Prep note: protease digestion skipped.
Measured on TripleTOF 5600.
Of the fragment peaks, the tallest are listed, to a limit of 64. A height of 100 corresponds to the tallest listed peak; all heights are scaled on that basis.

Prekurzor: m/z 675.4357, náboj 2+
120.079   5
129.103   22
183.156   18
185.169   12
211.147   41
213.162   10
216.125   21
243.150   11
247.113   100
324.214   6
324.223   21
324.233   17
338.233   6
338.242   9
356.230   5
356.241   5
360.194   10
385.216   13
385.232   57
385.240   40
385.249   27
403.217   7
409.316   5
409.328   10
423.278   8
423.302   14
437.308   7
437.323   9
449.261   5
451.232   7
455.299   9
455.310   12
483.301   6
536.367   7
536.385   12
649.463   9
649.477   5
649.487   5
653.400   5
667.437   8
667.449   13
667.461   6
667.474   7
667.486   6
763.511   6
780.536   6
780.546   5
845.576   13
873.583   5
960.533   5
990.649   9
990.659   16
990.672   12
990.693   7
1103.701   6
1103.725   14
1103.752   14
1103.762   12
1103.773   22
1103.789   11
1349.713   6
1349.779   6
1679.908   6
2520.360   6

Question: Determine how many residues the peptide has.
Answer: It has 12 residues.

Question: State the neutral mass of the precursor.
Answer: It comes to 1348.857 Da, via (m/z − 1.00728) × 2.

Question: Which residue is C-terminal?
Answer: Methionine, M.

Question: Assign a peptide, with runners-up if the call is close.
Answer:
#1 IPILVINKVLPM, probability 0.99

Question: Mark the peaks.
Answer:
y_2: 247.113
y_3: 360.194
b_2: 211.147
b_3: 324.233
b_4: 437.308
b_5: 536.385
b_6: 649.463
b_7: 763.511
b_9: 990.672
b_10: 1103.752
b_8-H2O: 873.583
a_4: 409.316
int INK: 356.230
int VINK: 455.299

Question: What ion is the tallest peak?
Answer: m/z 247.113 represents y_2, namely the last 2 residues (PM), charge 1+.

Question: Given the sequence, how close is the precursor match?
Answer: Computed m/z 675.4331, giving +3.9 ppm error.

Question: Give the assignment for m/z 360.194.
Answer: The ion y_3 accounts for m/z 360.194: the last 3 residues (LPM), charge 1+.

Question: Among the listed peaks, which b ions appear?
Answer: b2, b3, b4, b5, b6, b7, b9 and b10.